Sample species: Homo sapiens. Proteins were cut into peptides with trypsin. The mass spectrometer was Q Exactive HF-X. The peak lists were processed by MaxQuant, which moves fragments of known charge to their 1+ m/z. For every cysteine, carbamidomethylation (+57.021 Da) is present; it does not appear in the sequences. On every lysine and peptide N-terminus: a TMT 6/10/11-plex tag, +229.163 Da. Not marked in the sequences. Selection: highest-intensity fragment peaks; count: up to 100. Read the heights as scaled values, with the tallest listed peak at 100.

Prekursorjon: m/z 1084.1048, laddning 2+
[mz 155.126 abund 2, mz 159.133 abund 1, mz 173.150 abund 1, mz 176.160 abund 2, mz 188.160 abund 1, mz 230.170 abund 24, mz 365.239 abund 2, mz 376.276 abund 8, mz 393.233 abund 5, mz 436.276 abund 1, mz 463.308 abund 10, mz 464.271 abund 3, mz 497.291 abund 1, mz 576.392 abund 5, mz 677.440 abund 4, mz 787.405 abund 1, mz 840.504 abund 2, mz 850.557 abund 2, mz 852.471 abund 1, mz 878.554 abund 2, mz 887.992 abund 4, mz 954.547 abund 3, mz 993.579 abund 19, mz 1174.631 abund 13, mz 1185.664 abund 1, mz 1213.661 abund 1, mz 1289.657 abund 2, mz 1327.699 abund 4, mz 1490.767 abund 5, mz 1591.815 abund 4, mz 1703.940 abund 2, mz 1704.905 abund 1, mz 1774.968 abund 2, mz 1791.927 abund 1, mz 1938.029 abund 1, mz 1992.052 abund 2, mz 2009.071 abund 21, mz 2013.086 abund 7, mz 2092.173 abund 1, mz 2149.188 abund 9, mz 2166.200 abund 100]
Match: YAGKDGYNYTLSK
Assignment confidence: confident
Modifications: only the fixed ones | Elemental formula: C91[13C]12H158N19[15N]3O28 | Calculated monoisotopic mass: 2166.1930 Da | Error: +1.0 ppm | Bond coverage: 10 of 12 | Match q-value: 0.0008
Annotated peaks:
  230.17 tag ion
  365.24 a1
  376.28 y1
  393.23 b1
  436.28 a2
  463.31 y2
  464.27 b2
  576.39 y3
  677.44 y4
  787.41 b10-H2O 2+
  840.50 y5
  850.56 a4
  852.47 y11 2+
  878.55 b4
  887.99 y12 2+
  954.55 y6
  993.58 b5
  1174.63 y8
  1185.66 a7
  1213.66 b7
  1289.66 y9
  1327.70 b8
  1490.77 b9
  1591.82 b10
  1703.94 y11
  1704.91 b11
  1774.97 y12
  1791.93 b12